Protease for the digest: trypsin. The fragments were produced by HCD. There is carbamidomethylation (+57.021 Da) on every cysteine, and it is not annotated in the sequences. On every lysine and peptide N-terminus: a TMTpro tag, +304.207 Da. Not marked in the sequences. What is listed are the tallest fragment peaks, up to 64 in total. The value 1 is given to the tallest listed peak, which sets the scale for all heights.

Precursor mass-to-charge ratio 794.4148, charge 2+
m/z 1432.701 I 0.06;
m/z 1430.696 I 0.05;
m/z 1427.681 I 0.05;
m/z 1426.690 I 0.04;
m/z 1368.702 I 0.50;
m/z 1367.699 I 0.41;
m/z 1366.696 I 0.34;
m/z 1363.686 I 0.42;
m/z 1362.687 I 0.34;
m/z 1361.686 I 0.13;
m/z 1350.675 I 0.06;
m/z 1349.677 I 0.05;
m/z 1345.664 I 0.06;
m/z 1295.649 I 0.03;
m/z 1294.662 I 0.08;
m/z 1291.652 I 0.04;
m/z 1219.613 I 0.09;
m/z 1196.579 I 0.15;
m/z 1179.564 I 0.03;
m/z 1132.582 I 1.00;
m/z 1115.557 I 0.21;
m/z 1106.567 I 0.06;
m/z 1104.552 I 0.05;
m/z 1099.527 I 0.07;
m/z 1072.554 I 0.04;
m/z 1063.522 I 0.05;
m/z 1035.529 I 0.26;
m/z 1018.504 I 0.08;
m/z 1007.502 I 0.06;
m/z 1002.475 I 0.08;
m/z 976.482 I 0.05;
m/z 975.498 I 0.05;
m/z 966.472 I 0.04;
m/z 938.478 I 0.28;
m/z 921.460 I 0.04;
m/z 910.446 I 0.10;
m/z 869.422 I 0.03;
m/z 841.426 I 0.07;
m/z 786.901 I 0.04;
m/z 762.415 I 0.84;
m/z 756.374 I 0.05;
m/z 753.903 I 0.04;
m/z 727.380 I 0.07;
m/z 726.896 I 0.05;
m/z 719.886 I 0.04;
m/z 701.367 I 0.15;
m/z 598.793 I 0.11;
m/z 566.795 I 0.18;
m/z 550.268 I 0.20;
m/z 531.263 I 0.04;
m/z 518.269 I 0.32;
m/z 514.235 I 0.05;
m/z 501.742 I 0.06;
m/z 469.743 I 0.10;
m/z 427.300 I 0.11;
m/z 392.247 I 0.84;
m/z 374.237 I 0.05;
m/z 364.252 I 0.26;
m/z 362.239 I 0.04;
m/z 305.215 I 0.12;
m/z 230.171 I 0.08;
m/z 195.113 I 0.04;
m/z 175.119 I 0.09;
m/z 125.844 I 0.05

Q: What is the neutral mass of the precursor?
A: Taking the proton mass 1.00728 off the m/z and then multiplying by 2 gives 1586.815 Da.

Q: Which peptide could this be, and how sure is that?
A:
#1 SPPPGM(ox)GLNQNR (0.99)

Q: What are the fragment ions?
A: 175.119: y1, 305.215: whole tag, 364.252: a1, 392.247: b1, 469.743: y9-CH4SO++, 501.742: y9++, 514.235: y4-NH3, 518.269: y10-CH4SO++, 531.263: y4, 550.268: y10++, 566.795: y11-CH4SO++, 598.793: y11++, 701.367: y6, 762.415: parent-CH4SO++, 841.426: y8-CH4SO, 938.478: y9-CH4SO, 1002.475: y9, 1035.529: y10-CH4SO, 1099.527: y10, 1132.582: y11-CH4SO, 1179.564: y11-NH3, 1196.579: y11